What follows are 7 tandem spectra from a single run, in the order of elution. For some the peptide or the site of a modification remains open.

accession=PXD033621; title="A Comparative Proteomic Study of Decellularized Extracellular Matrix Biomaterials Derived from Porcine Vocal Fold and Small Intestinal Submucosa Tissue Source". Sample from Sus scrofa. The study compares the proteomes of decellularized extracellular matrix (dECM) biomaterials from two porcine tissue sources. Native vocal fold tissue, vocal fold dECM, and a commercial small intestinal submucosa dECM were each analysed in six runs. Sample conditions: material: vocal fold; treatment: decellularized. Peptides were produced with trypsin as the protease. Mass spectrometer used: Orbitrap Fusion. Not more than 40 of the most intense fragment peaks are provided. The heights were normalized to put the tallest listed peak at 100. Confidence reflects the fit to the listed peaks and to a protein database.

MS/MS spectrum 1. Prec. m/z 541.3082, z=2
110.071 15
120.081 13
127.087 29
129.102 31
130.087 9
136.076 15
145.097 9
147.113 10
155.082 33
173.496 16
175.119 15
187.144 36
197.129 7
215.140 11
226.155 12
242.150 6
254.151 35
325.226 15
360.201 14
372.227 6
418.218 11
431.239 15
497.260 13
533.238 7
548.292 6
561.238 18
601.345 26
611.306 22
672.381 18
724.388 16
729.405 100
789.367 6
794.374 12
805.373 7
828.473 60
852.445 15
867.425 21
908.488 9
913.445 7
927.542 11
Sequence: GPVVGAGLGAGAR
Posterior probability: 98%
Other possibilities: none
Mods: none
Monoisotopic mass: 1080.6040 Da
Error: -2.0 ppm
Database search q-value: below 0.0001
Protein match: Fat storage-inducing transmembrane protein 1 (FITM1, A0A8D0NCN2)
Peak assignments: 175.119 [y1]; 431.239 [y5]; 601.345 [y7]; 672.381 [y8]; 729.405 [y9]; 828.473 [y10]; 927.542 [y11]; 155.082 [b2]; 254.151 [b3]; 127.087 [a2]; 226.155 [a3]; 197.129 [internal-PV]; 242.150 [internal-AGL]
Probable co-eluting peptide: KMEGDLNEM[+15.9949]EIQLNHANR/4 at m/z 540.26, with 360.201 [y3]; 497.260 [y4]; 561.238 [b5]; 611.306 [y5]; 724.388 [y6]; 852.445 [y7]

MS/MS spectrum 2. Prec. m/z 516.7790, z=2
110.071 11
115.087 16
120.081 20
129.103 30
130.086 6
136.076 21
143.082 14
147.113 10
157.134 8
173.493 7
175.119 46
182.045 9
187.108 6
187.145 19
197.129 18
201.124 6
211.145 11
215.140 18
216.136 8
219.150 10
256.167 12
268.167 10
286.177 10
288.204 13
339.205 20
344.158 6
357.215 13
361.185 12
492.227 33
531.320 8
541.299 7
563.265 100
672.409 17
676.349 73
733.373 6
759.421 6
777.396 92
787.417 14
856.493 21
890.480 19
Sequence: AALTLAMADR
Posterior probability: 99%
Other possibilities: none
Mods: none
Monoisotopic mass: 1031.5434 Da
Error: +0.1 ppm
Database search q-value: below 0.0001
Peak assignments: 175.119 [y1]; 361.185 [y3]; 492.227 [y4]; 563.265 [y5]; 676.349 [y6]; 777.396 [y7]; 890.480 [y8]; 143.082 [b2]; 256.167 [b3]; 357.215 [b4]; 344.158 [y3-NH3]; 339.205 [b4-H2O]; 115.087 [a2]; 187.145 [internal-LT-CO]; 197.129 [internal-LT-H2O]; 215.140 [internal-LT]; 268.167 [internal-ALT-H2O]; 286.177 [internal-ALT]

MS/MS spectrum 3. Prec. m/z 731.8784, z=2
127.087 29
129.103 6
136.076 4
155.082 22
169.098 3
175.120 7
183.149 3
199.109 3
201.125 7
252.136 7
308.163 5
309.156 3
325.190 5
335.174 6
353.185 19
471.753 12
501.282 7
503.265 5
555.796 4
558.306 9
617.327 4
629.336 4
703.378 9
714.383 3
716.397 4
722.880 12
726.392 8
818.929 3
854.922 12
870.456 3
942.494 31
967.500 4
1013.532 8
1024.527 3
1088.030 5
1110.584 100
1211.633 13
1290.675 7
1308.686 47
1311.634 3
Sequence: GPPTPAPEVEELAR
Posterior probability: 99%
Other possibilities: none
Mods: none
Monoisotopic mass: 1461.7464 Da
Error: -2.8 ppm
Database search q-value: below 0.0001
Peak assignments: 175.120 [y1]; 617.327 [y5]; 716.397 [y6]; 942.494 [y8]; 471.753 [y8^2]; 1013.532 [y9]; 1110.584 [y10]; 555.796 [y10^2]; 1211.633 [y11]; 1308.686 [y12]; 703.378 [y13^2]; 155.082 [b2]; 252.136 [b3]; 353.185 [b4]; 1290.675 [y12-H2O]; 335.174 [b4-H2O]; 503.265 [b6-H2O]; 127.087 [a2]; 325.190 [a4]; 722.880 [parent-H2O^2]; 169.098 [internal-PA]; 199.109 [internal-PT]

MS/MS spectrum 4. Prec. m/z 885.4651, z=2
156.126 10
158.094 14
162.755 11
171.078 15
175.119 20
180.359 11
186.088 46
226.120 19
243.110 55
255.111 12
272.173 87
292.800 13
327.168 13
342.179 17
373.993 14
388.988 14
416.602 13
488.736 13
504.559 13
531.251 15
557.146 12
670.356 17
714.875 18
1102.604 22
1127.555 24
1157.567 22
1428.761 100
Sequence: NAGVPQTLMVITSADPR
Posterior probability: 90%
Other possibilities: none
Mods: none
Monoisotopic mass: 1768.9142 Da
Error: +0.8 ppm
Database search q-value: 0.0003
Peak assignments: 175.119 [y1]; 272.173 [y2]; 1102.604 [y10]; 1428.761 [y13]; 186.088 [b2]; 243.110 [b3]; 342.179 [b4]; 158.094 [a2]; 226.120 [internal-PQ]; 327.168 [internal-PQT]

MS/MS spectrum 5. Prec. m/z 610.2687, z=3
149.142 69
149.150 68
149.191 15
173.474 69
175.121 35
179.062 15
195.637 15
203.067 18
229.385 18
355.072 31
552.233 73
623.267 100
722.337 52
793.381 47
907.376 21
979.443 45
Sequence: MEAEELFGEAVAMMDR
Posterior probability: 90%
Other possibilities: none
Mods: none
Monoisotopic mass: 1827.7841 Da
Error: +0.1 ppm
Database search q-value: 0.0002
Peak assignments: 175.121 [y1]; 552.233 [y4]; 623.267 [y5]; 722.337 [y6]; 793.381 [y7]; 979.443 [y9]

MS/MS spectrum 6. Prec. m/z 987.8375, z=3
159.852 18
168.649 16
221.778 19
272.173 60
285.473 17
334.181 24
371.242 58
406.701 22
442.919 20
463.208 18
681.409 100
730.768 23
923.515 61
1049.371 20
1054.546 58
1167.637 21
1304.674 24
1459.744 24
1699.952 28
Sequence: AVYLGELSLDQDVVEYIMNQPNVVPR
Posterior probability: 90%
Other possibilities: none
Mods: none
Monoisotopic mass: 2960.4954 Da
Error: -1.6 ppm
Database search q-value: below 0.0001
Peak assignments: 272.173 [y2]; 371.242 [y3]; 681.409 [y6]; 923.515 [y8]; 1054.546 [y9]; 1167.637 [y10]; 1459.744 [y12]; 334.181 [b3]

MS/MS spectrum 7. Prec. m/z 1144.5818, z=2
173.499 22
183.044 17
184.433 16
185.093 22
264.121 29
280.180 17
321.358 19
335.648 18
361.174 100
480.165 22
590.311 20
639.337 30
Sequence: FLTIDIEPDIEALLSQEPSSA
Posterior probability: 60%
Other possibilities: none
Peak assignments: 264.121 [y3]; 361.174 [y4]; 590.311 [b5]; 185.093 [internal-PS]; 639.337 [internal-PDIEAL]